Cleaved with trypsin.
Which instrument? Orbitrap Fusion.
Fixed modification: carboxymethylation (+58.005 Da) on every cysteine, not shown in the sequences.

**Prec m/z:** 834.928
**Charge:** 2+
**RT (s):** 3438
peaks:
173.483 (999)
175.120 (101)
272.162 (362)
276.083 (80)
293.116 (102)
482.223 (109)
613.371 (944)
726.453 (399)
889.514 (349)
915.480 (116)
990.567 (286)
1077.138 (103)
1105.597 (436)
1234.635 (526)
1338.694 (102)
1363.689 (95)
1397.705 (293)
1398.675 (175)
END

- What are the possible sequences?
  1. SALYEDTYIPEVIR (prob. 99%)

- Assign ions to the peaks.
  175.12 = y1; 272.16 = b3; 293.12 = int. YE; 613.37 = y5; 726.45 = y6; 889.51 = y7; 990.57 = y8; 1105.60 = y9; 1234.64 = y10; 1397.71 = y11